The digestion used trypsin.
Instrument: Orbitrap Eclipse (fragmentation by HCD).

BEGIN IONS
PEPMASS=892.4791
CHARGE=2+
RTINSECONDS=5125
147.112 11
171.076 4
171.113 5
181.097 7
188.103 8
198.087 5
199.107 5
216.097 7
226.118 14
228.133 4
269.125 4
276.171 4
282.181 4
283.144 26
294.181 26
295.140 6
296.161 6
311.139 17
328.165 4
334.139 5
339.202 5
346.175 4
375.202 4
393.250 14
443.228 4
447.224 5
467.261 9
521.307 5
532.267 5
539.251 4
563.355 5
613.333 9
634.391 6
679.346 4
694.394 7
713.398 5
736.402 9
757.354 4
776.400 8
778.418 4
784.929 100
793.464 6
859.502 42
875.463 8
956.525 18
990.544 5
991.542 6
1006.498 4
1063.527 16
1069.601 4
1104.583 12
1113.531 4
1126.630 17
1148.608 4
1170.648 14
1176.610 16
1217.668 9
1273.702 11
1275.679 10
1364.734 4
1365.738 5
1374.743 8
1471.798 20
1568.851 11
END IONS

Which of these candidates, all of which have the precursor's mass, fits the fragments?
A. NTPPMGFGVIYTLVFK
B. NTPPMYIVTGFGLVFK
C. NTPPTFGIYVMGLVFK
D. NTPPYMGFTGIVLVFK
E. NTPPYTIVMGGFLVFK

C, which is NTPPTFGIYVMGLVFK. Matched fragment ions of the b and y series: 9 for A, 10 for B, 16 for C, 9 for D and 9 for E.

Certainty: 0.99
Peak labels:
| m/z | ion |
|---|---|
| 147.112 | y1 |
| 171.113 | GI internal |
| 181.097 | TP-18 internal |
| 188.103 | a2 |
| 198.087 | b2-18 |
| 199.107 | TP internal |
| 216.097 | b2 |
| 276.171 | y2-18 |
| 294.181 | y2 |
| 295.140 | b3-18 |
| 296.161 | TPP internal |
| 328.165 | PTF-18 internal |
| 346.175 | PTF internal |
| 393.250 | y3 |
| 443.228 | PPTF internal |
| 563.355 | y5 |
| 613.333 | PPTFGI internal |
| 679.346 | PTFGIY internal |
| 694.394 | y6 |
| 736.402 | y13^2 |
| 784.929 | y14^2 |
| 793.464 | y7 |
| 956.525 | y8 |
| 1069.601 | y9 |
| 1126.630 | y10 |
| 1273.702 | y11 |
| 1374.743 | y12 |
| 1471.798 | y13 |
| 1568.851 | y14 |